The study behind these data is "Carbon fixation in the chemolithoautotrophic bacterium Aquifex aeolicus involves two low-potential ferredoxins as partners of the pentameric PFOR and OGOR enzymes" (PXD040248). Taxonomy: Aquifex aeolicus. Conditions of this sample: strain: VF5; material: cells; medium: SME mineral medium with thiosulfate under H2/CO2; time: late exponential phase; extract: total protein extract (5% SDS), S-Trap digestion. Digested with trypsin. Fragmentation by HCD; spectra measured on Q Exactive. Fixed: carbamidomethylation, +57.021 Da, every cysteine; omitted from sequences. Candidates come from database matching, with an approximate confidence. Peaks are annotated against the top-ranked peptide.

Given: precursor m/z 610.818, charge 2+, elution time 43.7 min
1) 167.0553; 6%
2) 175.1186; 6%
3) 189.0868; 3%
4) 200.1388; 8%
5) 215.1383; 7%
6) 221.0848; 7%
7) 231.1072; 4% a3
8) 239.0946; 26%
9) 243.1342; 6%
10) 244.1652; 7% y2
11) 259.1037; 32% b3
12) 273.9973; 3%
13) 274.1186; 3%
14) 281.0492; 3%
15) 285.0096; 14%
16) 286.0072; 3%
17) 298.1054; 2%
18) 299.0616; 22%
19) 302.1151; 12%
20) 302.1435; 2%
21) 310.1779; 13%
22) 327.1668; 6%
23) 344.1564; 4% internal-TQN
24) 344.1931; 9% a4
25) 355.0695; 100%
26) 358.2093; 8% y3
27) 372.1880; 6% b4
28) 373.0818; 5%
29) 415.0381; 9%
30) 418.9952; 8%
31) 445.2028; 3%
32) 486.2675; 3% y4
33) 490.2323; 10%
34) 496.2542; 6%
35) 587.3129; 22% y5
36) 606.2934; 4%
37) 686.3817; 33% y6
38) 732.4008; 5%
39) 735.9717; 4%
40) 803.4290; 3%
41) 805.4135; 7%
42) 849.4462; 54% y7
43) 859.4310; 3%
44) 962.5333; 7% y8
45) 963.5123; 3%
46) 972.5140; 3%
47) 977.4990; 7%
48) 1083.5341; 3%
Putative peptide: SGNIYVTQNPK
Confidence: very high, 99%
Molecular formula: C53H85N15O18; Calculated mass: 1219.6197 Da; Matched intensity: 36%; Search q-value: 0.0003; From protein: Cyclic di-GMP-binding protein (aq_1400, O67400); Protein positions: 225-235; Organism: Aquifex aeolicus; Neutral mass: 1219.621 Da; Order taken from the database: S1-N3, P10-K11